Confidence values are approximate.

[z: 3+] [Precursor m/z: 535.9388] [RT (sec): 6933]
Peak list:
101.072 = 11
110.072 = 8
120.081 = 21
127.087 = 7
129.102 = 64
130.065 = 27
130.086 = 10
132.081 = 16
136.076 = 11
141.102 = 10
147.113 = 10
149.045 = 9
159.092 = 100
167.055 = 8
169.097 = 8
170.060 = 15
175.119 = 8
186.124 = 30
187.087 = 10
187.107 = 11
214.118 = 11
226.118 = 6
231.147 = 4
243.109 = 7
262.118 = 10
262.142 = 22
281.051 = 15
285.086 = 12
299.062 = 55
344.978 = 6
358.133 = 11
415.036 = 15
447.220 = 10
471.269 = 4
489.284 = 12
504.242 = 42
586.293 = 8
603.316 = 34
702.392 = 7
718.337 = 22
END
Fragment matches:
147.113 y1 +K
262.142 y2 +D
447.220 y4 +GQ
504.242 y5 +G
718.337 y7 +DV
214.118 b2 +NV
489.284 b4 +KF
603.316 b5 +N
702.392 b6 +V
129.102 y1-H2O
130.086 y1-NH3
187.087 y3-NH3++
471.269 b4-H2O
586.293 b5-NH3
186.124 a2
243.109 int(GGQ)
262.118 int(FN)
358.133 int(GGQD)
101.072 imm. Q
120.081 imm. F
159.092 imm. W
Proposed peptide: NVKFNVWDVGGQDK
Estimated probability: 99%
Alternatives: none
Formula: C72H108N20O22 | Precursor mass error: -0.1 ppm | Intensity explained: 65% | Cleavages seen: 9 of 13

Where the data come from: The sample is from Homo sapiens. Sample details: material: peripheral blood mononuclear cells; treatment: inflammatory stimulation; extract: cytoplasmic protein fraction; method: Q Exactive, shotgun LC-MS/MS. Enzyme: trypsin. The spectra were recorded with HCD fragmentation.